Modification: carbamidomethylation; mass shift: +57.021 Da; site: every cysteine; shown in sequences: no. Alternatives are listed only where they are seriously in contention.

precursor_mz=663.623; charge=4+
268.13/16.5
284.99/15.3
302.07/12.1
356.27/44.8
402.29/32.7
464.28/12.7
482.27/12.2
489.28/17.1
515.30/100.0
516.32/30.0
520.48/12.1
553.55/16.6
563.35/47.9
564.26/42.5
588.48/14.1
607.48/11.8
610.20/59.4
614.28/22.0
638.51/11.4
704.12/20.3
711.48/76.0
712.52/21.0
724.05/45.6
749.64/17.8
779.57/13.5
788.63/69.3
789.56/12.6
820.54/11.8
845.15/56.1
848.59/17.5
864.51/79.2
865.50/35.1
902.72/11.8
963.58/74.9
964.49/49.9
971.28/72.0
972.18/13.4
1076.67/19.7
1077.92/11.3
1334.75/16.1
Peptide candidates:
1. [Gln->pyro-Glu]-QRPVVWDVLEEVIKEHPVLLNR [99%]
PTMs: cyclisation to pyroglutamate on the N-terminus | Share of listed intensity explained: 82% | From protein: DNA-directed RNA polymerase subunit beta' (rpoC, A0A9X5LVD1) | Taxon: Cutibacterium granulosum | Residues the ladder does not order: Q1-R2, P3-V4, W6-D7, P17-V18, L20-R22
Assigned peaks: 515.30 y4, 864.51 b7, 711.48 y6, 963.58 b8, 971.28 b16++, 788.63 y13++, 610.20 y10++, 845.15 y14++, 964.49 b8 M+1, 563.35 b5, 724.05 y12++, 356.27 y6++, 865.50 b7 M+1, 402.29 y3, 516.32 y4 M+1, 712.52 y6 M+1, 1076.67 b9, 848.59 y7, 489.28 y8++, 553.55 y9++, 268.13 b2, 1334.75 b11, 779.57 y13-H2O++, 464.28 b4, 482.27 b8++, 902.72 b15++

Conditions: organism=Cutibacterium granulosum DSM 20700. For digestion, trypsin was used. Fragmentation: CID; instrument: Orbitrap Fusion Lumos. Low-resolution MS/MS; allow 0.5 m/z on fragment masses.